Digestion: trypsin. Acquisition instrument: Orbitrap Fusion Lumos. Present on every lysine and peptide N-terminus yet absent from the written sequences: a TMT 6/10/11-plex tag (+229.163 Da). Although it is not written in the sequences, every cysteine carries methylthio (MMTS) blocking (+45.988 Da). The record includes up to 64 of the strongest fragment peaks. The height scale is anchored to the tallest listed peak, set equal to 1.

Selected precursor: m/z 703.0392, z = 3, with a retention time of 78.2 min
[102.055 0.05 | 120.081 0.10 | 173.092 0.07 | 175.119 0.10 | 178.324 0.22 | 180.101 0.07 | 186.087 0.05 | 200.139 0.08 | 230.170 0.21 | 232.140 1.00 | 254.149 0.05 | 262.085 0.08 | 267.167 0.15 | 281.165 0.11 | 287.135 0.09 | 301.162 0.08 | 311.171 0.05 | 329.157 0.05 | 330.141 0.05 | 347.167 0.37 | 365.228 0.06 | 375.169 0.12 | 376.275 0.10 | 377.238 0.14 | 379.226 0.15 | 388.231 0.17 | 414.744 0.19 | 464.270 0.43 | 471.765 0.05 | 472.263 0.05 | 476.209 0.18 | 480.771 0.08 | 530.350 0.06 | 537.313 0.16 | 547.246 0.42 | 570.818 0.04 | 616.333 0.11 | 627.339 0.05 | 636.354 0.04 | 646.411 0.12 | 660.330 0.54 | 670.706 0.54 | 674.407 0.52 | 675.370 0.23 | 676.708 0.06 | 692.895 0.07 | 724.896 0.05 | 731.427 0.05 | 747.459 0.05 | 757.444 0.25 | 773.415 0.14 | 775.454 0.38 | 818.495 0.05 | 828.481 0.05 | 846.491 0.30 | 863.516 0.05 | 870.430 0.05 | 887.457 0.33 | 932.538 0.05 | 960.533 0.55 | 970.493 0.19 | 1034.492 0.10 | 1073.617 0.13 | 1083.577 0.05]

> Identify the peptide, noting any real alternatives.
1) FSPLTANLM(+15.99)NLLAEN(+0.98)GR | secure

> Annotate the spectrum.
175.119 = y1 | 232.140 = y2 | 347.167 = y3 | 476.209 = y4 | 547.246 = y5 | 660.330 = y6 | 773.415 = y7 | 887.457 = y8 | 1034.492 = y9 | 377.238 = b1 | 464.270 = b2 | 674.407 = b4 | 775.454 = b5 | 846.491 = b6 | 960.533 = b7 | 1073.617 = b8 | 329.157 = y3-H2O | 330.141 = y3-NH3 | 870.430 = y8-NH3 | 970.493 = y9-CH4SO | 1083.577 = y10-CH4SO | 757.444 = b5-H2O | 828.481 = b6-H2O | 646.411 = a4 | 747.459 = a5 | 818.495 = a6 | 932.538 = a7 | 173.092 = internal-TA | 186.087 = internal-AN | 262.085 = internal-M(+15.99)N | 287.135 = internal-TAN | 375.169 = internal-NLM(+15.99) | 102.055 = imm. E | 120.081 = imm. F | 230.170 = whole tag